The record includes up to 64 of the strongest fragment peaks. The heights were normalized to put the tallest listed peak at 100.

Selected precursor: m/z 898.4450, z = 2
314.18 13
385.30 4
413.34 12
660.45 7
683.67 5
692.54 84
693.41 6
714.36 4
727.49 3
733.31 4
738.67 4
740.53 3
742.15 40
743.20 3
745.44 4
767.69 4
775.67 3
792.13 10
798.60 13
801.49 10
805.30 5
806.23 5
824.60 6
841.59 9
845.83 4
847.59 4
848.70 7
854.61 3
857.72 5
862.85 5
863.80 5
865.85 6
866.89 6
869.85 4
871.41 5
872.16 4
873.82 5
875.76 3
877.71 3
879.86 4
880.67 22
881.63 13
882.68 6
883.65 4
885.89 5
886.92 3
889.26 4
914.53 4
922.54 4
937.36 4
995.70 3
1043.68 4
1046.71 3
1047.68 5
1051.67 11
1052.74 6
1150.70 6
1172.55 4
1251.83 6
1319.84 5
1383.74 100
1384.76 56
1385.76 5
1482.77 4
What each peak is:
m/z 314.18: b3+
m/z 385.30: a4+
m/z 413.34: b4+
m/z 692.54: y12++
m/z 714.36: y6+
m/z 742.15: y13++
m/z 798.60: y14++
m/z 801.49: y7+
m/z 854.61: a8+
m/z 914.53: y8+
m/z 995.70: b9+
m/z 1043.68: y9+
m/z 1172.55: y10+
m/z 1383.74: y12+
m/z 1384.76: y12+ 13C
m/z 1482.77: y13+
Top hit: SILVPNEELSM[+15.9949]VM[+15.9949]SSK, secure, 99%
Modified residues: oxidation on M11 and oxidation on M13; Chemical formula: C75H130N18O28S2; Precursor mass error: +0.6 ppm; Intensity explained: 57%; Backbone bonds with an ion: 8 of 15; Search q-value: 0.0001; Protein: Protein ELYS (AHCTF1, Q8WYP5); Measured neutral mass: 1794.875 Da; Residues the ladder does not order: S1-I2, P5-N6, M11-K16

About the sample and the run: The sample is from Homo sapiens. Conditions of this sample: strain: HEK293T; material: cells; treatment: bait: MALAT1-targeting guide RNA; method: CARPID proximity labelling, LC-MS/MS. Digestion of the proteins employed trypsin. Low-resolution MS/MS; allow 0.5 m/z on fragment masses.